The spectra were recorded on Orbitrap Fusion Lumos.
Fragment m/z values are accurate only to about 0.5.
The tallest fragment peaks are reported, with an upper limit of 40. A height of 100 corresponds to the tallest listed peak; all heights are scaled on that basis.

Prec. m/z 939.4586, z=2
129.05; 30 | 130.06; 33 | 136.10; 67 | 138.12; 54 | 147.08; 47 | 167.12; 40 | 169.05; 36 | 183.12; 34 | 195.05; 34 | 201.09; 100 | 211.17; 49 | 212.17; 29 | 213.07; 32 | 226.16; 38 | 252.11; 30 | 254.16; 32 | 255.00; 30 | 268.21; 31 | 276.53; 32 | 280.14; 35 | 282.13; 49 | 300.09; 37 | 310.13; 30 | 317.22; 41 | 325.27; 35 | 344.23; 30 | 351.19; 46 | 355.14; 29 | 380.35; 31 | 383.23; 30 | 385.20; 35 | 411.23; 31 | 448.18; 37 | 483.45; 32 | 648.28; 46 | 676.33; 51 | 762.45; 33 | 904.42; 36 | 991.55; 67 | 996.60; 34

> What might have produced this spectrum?
[Dehydrated]-EVAEVS[Phospho]PLSAANMSIAVK
Assignment confidence: 0.98

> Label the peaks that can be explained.
y1-18 at 129.05; y1 at 147.08; a2 at 183.12; b2 at 211.17; a3 at 254.16; b3 at 282.13; y3 at 317.22; b4 at 411.23; y6 at 648.28; b7-98 at 676.33; y7 at 762.45; y9 at 904.42; y10 at 991.55

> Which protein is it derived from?
Voltage-dependent P/Q-type calcium channel subunit alpha-1A (Cacna1a, P97445), residues 747 to 764.

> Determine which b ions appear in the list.
b2, b3 and b4.